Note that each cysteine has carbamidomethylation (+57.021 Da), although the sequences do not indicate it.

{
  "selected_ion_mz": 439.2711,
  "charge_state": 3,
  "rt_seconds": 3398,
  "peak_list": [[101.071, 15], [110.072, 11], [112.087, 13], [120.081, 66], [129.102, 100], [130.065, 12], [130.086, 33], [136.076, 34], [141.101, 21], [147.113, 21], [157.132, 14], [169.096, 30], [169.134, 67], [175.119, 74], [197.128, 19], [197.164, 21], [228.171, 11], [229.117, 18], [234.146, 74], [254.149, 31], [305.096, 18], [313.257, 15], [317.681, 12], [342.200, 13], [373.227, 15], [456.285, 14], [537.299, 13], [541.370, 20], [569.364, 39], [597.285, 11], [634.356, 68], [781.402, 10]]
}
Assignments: immonium F = 120.081; y1-H2O = 129.102; y1-NH3 = 130.086; y1 = 147.113; b2 = 228.171; y2 = 234.146; internal PVG = 254.149; y6++ = 317.681; internal VEI = 342.200; b4 = 456.285; y5 = 537.299; a5 = 541.370; b5 = 569.364; y6 = 634.356
Peptide matches:
* KVVEILPVGFSK [very high, 99%]
Chemical formula: C63H106N14O16
Calculated monoisotopic mass: 1314.7911 Da
Error: +0.3 ppm
Cleavages seen: 7 of 11
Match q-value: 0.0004
Precursor neutral mass: 1314.791 Da
Order not shown by the fragments: K1-V2, V3-E4, V8-F10

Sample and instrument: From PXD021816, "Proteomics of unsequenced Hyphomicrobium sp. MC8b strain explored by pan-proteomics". Sample from Hyphomicrobium sp. MC8b. Cell pellets lysed in LDS buffer with bead beating; short SDS-PAGE, single gel band in-gel trypsin digestion; nanoLC C18 90-min gradient on Q Exactive HF, Top20 data-dependent HCD, label-free quantification. Recorded for this sample: strain: MC8b; material: cells; medium: mineral minimal medium; time: exponential phase; genome: PRJEB40967. Digestion of the proteins employed trypsin. Instrument | Q Exactive HF.